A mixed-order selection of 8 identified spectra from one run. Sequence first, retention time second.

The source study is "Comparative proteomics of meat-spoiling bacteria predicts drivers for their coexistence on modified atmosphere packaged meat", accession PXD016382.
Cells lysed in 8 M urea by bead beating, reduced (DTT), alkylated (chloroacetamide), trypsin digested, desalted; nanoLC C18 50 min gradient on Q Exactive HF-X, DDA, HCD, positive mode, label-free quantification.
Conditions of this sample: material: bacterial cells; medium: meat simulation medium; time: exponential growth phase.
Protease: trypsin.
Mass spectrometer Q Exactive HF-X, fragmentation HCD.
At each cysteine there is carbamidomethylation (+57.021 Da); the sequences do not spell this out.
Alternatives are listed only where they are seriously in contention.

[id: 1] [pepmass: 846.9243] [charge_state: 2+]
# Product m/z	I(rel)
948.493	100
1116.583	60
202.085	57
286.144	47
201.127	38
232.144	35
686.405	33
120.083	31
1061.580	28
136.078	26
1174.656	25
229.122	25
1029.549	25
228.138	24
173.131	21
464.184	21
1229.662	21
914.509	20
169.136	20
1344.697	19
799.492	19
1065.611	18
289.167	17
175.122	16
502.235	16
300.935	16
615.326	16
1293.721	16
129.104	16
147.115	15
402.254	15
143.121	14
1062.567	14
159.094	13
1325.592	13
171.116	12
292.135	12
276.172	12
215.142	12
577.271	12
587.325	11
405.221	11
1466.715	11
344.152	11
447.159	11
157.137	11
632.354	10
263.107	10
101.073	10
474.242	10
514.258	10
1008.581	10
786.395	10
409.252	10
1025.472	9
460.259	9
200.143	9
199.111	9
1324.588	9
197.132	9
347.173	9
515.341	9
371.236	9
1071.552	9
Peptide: SNFDLSN[+0.9840]DLGNLLNR, probability 99%
Annotation:
immonium F 120.083
y1 175.122
b2 202.085
int(DLG) 286.144
y2 289.167
int(N[+0.9840]DL) 344.152
y3 402.254
b4-NH3 447.159
b4 464.184
y4 515.341
b5 577.271
y6 686.405
y7 799.492
y9 1029.549
y10 1116.583
y11 1229.662
y12 1344.697
Recorded at 60.3 min

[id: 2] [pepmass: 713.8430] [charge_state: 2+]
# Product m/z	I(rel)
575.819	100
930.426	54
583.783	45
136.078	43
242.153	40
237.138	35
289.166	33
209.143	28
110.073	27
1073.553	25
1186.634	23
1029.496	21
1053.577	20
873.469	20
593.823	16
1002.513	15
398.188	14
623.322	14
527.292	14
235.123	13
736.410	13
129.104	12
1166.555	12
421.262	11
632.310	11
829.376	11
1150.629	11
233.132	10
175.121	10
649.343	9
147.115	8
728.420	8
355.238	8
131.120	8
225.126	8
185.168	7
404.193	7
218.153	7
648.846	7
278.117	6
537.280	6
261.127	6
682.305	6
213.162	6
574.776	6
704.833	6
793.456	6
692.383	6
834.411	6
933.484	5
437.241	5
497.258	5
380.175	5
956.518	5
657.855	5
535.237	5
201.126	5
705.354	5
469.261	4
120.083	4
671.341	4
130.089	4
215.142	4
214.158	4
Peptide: YPHVTFFMN[+0.9840]GGR, probability 99%
Annotation:
immonium H 110.073
immonium F 120.083
immonium Y 136.078
y1 175.121
a2 233.132
b2 261.127
y3 289.166
b3-H2O 380.175
b3 398.188
y4 404.193
a4 469.261
b4 497.258
y5 535.237
y10-H2O²⁺ 574.776
y10²⁺ 583.783
y11²⁺ 632.310
y6 682.305
p-H2O²⁺ 704.833
y7 829.376
y8 930.426
y9 1029.496
y10 1166.555
Recorded at 50.6 min

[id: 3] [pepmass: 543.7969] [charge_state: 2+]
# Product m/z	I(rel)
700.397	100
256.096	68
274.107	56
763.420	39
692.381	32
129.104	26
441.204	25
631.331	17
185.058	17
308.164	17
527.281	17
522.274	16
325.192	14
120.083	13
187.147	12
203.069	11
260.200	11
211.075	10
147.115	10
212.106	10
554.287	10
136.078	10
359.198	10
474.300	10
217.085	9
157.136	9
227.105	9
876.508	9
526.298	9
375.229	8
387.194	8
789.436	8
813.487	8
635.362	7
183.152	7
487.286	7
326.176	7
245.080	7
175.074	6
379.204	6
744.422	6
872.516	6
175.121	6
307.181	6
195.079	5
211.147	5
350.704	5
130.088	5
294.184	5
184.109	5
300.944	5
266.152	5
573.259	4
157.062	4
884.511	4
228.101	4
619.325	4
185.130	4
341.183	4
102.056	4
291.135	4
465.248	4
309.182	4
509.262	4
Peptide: N[+0.9840]SAIPEVDLK, probability 99%
Annotation:
immonium E 102.056
y1-H2O 129.104
y1-NH3 130.088
y1 147.115
int(AI-CO) 157.136
a2 175.074
int(IP-CO) 183.152
b2-H2O 185.058
int(AI) 185.130
b2 203.069
int(IP) 211.147
int(PE) 227.105
b3-H2O 256.096
y2 260.200
b3 274.107
int(PEV-H2O) 308.164
int(PEV) 326.176
y6²⁺ 350.704
a4 359.198
y3 375.229
b4 387.194
int(PEVD) 441.204
y4 474.300
int(PEVDL) 554.287
y6 700.397
y7 813.487
Recorded at 47.6 min

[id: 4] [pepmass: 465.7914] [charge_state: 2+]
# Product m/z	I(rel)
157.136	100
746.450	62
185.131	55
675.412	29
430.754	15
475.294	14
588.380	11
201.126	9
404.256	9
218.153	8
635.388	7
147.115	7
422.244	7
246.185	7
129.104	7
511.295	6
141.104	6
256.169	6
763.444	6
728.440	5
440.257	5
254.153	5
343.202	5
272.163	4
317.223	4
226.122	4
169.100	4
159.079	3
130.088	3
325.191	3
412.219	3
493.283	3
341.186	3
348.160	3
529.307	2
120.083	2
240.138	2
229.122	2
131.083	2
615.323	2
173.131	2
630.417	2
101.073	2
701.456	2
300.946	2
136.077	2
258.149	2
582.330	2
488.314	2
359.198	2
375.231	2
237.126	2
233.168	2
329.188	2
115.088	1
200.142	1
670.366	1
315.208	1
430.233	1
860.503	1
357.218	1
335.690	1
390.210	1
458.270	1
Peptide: ALASLASVAK, probability 99%
Annotation:
y1-H2O 129.104
y1-NH3 130.088
int(AS-CO) 131.083
y1 147.115
a2 157.136
int(AS) 159.079
b2 185.131
y2-H2O 200.142
y2-NH3 201.126
y2 218.153
int(ASV-H2O) 240.138
int(LAS-H2O) 254.153
b3 256.169
int(ASV) 258.149
int(LAS) 272.163
a4 315.208
y3 317.223
b4-H2O 325.191
int(ASVA) 329.188
b4 343.202
int(SLAS) 359.198
y4 404.256
y5-NH3 458.270
y5 475.294
y6 588.380
y7 675.412
y8-H2O 728.440
y8 746.450
Recorded at 42.4 min

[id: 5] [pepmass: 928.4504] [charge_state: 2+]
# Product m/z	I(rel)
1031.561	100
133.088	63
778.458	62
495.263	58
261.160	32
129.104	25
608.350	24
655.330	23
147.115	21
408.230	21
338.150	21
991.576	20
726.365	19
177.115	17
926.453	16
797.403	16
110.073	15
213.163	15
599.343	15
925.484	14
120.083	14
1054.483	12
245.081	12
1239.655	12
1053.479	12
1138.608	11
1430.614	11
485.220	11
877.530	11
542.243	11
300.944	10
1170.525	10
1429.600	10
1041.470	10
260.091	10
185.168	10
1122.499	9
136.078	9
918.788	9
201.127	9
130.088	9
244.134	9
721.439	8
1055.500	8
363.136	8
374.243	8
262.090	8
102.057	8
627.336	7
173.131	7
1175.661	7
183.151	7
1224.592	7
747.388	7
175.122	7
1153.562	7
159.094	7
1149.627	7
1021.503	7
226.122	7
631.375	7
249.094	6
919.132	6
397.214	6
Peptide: DESGDLTM[+15.9949]NVGLLSFNK, probability 99%
Annotation:
immonium E 102.057
immonium F 120.083
y1-H2O 129.104
y1-NH3 130.088
y1 147.115
y2-NH3 244.134
b2 245.081
int(SGD) 260.091
y2 261.160
int(TM[+15.9949]N) 363.136
y3 408.230
y4 495.263
y5 608.350
y6 721.439
y7 778.458
y8 877.530
y9 991.576
y10 1138.608
y11-CH4SO 1175.661
y11 1239.655
Recorded at 56.1 min

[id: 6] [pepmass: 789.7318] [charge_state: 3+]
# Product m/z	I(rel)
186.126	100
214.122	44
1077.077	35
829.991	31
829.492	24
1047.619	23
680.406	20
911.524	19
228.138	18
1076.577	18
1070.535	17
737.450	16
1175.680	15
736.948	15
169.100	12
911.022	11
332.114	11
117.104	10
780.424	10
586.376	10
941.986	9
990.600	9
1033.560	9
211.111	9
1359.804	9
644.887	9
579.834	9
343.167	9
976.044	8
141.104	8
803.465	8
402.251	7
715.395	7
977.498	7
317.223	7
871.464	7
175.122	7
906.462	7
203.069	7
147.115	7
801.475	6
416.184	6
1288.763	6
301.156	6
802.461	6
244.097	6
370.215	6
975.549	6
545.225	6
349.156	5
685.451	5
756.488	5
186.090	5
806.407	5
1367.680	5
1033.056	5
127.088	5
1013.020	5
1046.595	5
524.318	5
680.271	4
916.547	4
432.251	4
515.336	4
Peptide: VQDAAASIMISASHNPVQDN[+0.9840]GIK, probability 98%
Annotation:
y1 147.115
b2-NH3 211.111
b2 228.138
y3 317.223
b3 343.167
y4 432.251
y15²⁺ 806.407
y8 871.464
y17²⁺ 906.462
y18²⁺ 941.986
y19²⁺ 977.498
y20²⁺ 1013.020
y21²⁺ 1070.535
y13 1367.680
Recorded at 49.0 min

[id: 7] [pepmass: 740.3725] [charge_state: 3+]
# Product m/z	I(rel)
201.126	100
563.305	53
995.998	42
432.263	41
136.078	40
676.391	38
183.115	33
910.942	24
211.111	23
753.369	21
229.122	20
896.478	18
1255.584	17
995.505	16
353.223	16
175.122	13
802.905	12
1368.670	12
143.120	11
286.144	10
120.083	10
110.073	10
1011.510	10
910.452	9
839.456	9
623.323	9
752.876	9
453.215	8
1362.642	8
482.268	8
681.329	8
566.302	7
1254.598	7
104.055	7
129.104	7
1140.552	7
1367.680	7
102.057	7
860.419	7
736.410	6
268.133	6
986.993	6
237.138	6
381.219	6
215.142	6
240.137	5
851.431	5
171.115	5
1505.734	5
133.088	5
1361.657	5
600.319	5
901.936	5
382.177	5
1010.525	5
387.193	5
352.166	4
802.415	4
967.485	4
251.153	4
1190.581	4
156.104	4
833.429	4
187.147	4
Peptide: EVGLTDVHLDEN[+0.9840]GYLMGTVR, probability 98%
Annotation:
a1 102.057
immonium M 104.055
immonium H 110.073
immonium Y 136.078
int(GL-CO) 143.120
int(GL) 171.115
y1 175.122
int(LT-CO) 187.147
a2 201.126
b2-H2O 211.111
int(LT) 215.142
b2 229.122
int(VH) 237.138
int(HL) 251.153
b3-H2O 268.133
b3 286.144
int(DVH) 352.166
b4-H2O 381.219
int(GLTD) 387.193
y4 432.263
int(TDVH) 453.215
b5-H2O 482.268
y5 563.305
y6 676.391
y13²⁺ 753.369
y14²⁺ 802.905
b8-H2O 833.429
y7 839.456
b8 851.431
y15²⁺ 860.419
y8 896.478
y16-H2O²⁺ 901.936
y16²⁺ 910.942
y17²⁺ 967.485
y18-H2O²⁺ 986.993
y18²⁺ 995.998
y9 1011.510
y10 1140.552
b11-H2O 1190.581
y11 1255.584
b13-H2O 1362.642
y12 1368.670
y13 1505.734
Recorded at 54.1 min

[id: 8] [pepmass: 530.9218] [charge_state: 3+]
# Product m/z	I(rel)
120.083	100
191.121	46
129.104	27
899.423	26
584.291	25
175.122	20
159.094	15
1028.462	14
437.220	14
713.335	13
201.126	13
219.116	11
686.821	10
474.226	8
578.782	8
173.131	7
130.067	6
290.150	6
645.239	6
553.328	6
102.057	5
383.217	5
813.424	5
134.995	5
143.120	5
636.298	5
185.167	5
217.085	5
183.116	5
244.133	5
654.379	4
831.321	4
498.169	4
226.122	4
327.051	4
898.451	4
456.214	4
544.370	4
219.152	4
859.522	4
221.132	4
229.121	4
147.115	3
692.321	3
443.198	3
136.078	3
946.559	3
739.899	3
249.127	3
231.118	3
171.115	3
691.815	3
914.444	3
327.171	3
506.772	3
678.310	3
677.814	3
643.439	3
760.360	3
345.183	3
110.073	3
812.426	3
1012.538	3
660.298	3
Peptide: AFTDKEWEFFDR, probability 99%
Annotation:
immonium E 102.057
immonium F 120.083
immonium W 159.094
y1 175.122
a2 191.121
int(TD) 217.085
b2 219.116
int(FT-CO) 221.132
int(FT-H2O) 231.118
int(DK) 244.133
int(FT) 249.127
y2 290.150
int(TDK-H2O) 327.171
int(TDK) 345.183
y3 437.220
int(TDKE) 474.226
y8²⁺ 578.782
y4 584.291
y9²⁺ 636.298
y10-H2O²⁺ 677.814
y10-NH3²⁺ 678.310
y10²⁺ 686.821
y5 713.335
y11²⁺ 760.360
y6 899.423
y7 1028.462
Recorded at 53.1 min